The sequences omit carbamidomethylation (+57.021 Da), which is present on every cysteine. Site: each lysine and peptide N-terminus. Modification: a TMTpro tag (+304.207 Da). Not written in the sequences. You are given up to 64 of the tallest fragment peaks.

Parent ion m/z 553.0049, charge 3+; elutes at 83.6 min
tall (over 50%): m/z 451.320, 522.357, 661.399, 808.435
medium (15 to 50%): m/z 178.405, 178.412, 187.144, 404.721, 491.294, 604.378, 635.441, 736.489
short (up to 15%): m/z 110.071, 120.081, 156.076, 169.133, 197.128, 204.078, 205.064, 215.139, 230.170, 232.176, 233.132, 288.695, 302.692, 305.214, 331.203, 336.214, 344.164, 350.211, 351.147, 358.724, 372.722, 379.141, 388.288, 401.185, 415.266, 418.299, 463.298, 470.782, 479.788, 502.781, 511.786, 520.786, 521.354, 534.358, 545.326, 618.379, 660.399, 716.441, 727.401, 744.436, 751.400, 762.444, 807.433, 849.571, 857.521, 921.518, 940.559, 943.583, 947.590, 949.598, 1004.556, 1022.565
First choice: WLGM(ox)ITLAK
Chance of being right: 0.99
Modified residues: oxidation on M4; Chemical formula: C65[13C]14H131N13[15N]4O18S; Matched intensity: 62%; Source protein: CCR4-NOT transcription complex subunit 1 (CNOT1, A5YKK6); Taxon: Homo sapiens; Termini: one end was not made by the enzyme
Assignments: 187.144 is IT-CO internal | 197.128 is IT-H2O internal | 205.064 is GM(ox) internal | 215.139 is IT internal | 305.214 is intact tag | 451.320 is y1 | 463.298 is a1 | 491.294 is b1 | 522.357 is y2 | 604.378 is b2 | 635.441 is y3 | 661.399 is b3 | 736.489 is y4 | 744.436 is b4-CH4SO | 808.435 is b4 | 849.571 is y5 | 857.521 is b5-CH4SO | 921.518 is b5 | 1004.556 is b6-H2O | 1022.565 is b6

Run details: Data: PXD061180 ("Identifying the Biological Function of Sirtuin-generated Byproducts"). The sample was sourced from Homo sapiens. Protein digestion was performed with trypsin. Spectra from Orbitrap Fusion Lumos, fragmentation method HCD.